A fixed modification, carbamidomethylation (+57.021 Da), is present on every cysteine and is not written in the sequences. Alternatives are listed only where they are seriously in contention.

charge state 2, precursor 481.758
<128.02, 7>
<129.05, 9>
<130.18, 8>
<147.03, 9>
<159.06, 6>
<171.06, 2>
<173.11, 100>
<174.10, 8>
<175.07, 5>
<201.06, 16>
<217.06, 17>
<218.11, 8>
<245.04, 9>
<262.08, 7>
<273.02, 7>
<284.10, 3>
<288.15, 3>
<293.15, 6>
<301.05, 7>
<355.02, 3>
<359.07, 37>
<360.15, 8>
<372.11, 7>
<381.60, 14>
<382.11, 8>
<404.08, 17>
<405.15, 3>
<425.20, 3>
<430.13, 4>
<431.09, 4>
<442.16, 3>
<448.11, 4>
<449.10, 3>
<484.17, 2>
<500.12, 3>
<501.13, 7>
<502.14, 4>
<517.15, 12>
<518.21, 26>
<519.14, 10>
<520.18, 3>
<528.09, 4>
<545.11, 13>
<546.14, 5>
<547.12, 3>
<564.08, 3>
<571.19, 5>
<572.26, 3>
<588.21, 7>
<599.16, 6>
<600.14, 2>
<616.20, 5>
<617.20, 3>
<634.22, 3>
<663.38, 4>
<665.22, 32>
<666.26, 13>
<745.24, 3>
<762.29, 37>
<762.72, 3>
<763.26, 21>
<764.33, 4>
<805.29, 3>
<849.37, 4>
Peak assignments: y1 at 147.03, y2 at 218.11, y3 at 404.08, y4 at 518.21, y5 at 665.22, y6 at 762.29, y6 2+ at 381.60, b2 at 201.06, y1-H2O at 129.05, y4-NH3 at 501.13, a2 at 173.11, imm W at 159.06, y3 M+1 at 405.15, y4 M+1 at 519.14, y5 M+1 at 666.26
Top candidate: TVPFNWAK (0.99)
Modified residues: none; Backbone bonds with an ion: 6 of 7; From protein: Photosystem antenna protein-like (Tery_2484, Q111Y2); Location: 227-234; Protein's organism: Trichodesmium erythraeum

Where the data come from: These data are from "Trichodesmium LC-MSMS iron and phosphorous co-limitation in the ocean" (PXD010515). The analysed material came from Trichodesmium erythraeum IMS101. Sample conditions: strain: IMS101. The proteins had been digested by trypsin. The mass spectrometer used for acquisition was Orbitrap Fusion. MS2 resolution: low (0.5 m/z tolerance).